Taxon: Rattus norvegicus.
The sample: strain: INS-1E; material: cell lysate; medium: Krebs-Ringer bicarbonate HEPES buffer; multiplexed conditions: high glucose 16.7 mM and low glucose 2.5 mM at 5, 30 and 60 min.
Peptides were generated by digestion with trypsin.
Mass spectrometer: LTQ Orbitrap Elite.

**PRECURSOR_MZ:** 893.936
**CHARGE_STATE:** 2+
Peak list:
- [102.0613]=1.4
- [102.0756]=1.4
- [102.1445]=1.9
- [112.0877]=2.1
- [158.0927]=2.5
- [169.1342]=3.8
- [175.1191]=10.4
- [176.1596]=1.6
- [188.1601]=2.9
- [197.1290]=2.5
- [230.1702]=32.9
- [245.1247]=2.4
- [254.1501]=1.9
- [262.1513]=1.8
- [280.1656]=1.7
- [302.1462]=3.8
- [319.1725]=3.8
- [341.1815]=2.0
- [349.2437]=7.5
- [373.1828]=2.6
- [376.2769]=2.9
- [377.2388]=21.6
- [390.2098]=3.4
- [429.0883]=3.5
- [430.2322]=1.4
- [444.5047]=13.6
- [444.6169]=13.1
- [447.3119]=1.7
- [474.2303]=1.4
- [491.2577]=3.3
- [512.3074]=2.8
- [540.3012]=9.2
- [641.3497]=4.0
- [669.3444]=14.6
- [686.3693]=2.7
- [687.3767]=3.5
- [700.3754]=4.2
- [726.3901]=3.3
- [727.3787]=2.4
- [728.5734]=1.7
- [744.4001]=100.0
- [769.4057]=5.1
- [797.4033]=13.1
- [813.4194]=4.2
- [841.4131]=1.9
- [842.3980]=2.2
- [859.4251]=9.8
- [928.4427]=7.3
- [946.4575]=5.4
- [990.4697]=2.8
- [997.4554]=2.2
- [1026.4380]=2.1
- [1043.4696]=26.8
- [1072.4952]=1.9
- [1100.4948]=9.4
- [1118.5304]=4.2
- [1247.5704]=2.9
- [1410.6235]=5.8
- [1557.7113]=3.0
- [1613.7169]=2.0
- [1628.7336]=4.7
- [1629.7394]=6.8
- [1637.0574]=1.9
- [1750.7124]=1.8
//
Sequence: [TMT6plex]-FYEQMN[Deamidated]GPVTAGSR - confident, 99%
PTMs: a TMT 6/10/11-plex tag on the N-terminus and deamidation on N6; Calculated monoisotopic mass: 1785.8559 Da; Explained intensity: 79%; Bonds covered: 12 of 13; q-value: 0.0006
Explained peaks: 175.1191 y1, 262.1513 y2, 319.1725 y3, 390.2098 y4, 491.2577 y5, 687.3767 y7, 744.4001 y8, 859.4251 y9, 990.4697 y10, 1118.5304 y11, 1247.5704 y12, 1410.6235 y13, 377.2388 b1, 540.3012 b2, 669.3444 b3, 797.4033 b4, 928.4427 b5, 1043.4696 b6, 1100.4948 b7, 158.0927 y1-NH3, 245.1247 y2-NH3, 302.1462 y3-NH3, 373.1828 y4-NH3, 474.2303 y5-NH3, 726.3901 y8-H2O, 727.3787 y8-NH3, 841.4131 y9-H2O, 842.3980 y9-NH3, 1026.4380 b6-NH3, 349.2437 a1, 512.3074 a2, 641.3497 a3, 769.4057 a4, 1072.4952 a7, 169.1342 internal PV-CO, 197.1290 internal PV, 254.1501 internal GPV, 112.0877 imm R-NH3, 230.1702 tag ion